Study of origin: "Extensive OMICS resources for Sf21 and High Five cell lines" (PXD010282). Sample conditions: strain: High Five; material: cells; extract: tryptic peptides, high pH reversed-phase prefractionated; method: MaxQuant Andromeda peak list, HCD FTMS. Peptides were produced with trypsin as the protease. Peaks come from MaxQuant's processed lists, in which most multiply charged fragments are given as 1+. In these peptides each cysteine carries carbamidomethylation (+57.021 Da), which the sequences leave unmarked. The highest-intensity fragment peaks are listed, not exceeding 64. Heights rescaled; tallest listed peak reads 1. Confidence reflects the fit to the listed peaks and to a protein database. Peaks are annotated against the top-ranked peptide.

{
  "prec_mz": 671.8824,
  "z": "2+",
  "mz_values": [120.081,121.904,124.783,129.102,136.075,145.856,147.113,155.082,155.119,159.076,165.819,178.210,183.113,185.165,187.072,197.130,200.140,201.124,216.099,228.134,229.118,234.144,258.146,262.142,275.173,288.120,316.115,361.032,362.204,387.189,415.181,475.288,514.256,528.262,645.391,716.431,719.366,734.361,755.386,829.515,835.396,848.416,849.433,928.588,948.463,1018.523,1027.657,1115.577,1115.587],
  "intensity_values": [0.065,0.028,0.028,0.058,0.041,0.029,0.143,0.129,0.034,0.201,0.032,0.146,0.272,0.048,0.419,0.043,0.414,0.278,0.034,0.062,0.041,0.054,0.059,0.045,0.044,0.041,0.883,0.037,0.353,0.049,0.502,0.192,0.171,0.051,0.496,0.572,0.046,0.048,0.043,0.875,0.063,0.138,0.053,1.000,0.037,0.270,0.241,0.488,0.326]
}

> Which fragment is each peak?
147.11 y(1), 275.17 y(2), 362.20 y(3), 475.29 y(4), 645.39 y(6), 716.43 y(7), 829.52 y(8), 928.59 y(9), 1027.66 y(10), 187.07 b(2), 316.12 b(3), 415.18 b(4), 514.26 b(5), 755.39 b(8), 129.10 y(1)-H2O, 258.15 y(2)-NH3, 159.08 a(2), 288.12 a(3), 387.19 a(4), 183.11 IS-H2O internal, 201.12 IS internal, 216.10 SQ internal, 229.12 EV internal

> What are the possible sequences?
DAEVVLAGIISQK
Match confidence: secure